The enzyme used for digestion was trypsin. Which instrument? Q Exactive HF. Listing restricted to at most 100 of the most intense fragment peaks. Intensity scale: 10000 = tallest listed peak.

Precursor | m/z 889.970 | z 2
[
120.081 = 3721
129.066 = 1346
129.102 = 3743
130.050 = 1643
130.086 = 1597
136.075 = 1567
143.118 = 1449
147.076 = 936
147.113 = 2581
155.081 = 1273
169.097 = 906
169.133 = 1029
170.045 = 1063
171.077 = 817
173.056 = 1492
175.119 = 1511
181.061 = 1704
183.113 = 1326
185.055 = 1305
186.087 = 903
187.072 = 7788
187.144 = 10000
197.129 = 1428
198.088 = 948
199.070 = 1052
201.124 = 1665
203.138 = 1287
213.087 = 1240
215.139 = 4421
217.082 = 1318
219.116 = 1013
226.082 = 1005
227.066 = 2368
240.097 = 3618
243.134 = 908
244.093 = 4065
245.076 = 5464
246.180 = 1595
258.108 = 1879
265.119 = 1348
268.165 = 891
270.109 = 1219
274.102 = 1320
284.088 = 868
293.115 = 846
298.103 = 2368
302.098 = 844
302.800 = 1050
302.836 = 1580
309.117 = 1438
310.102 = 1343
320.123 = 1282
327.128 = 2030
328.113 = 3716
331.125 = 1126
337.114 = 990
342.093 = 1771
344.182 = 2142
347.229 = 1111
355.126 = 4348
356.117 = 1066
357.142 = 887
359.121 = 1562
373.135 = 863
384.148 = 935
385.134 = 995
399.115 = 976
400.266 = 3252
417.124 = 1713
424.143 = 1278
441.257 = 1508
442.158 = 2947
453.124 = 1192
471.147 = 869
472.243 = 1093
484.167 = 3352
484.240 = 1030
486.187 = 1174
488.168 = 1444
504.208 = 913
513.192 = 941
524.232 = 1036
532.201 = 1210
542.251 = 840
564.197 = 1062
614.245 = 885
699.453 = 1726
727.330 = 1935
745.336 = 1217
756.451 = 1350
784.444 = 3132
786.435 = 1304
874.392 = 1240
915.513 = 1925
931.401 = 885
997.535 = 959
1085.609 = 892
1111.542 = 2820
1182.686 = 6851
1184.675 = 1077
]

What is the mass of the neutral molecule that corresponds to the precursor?
Taking the proton mass 1.00728 off the m/z and then multiplying by 2 gives 1777.925 Da.

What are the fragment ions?
175.12 is y1; 400.27 is y3; 699.45 is y6; 915.51 is y8; 1182.69 is y11; 298.10 is b3; 355.13 is b4; 484.17 is b5; 337.11 is b4-H2O; 270.11 is a3; 327.13 is a4

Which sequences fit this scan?
(pyro)-QGEGELPGLTDTVVPKR
Conf.: 99%

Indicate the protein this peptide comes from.
40S ribosomal protein S6 (An04g05850, A0A254TUX1, Aspergillus niger), residues 116 to 132; the same sequence is also encoded elsewhere (other genes: 3).

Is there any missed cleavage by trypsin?
The chain stayed uncut after K16, which makes 1.

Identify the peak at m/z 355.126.
At m/z 355.126: b4, corresponding to the first 4 residues (QGEG), charge 1+.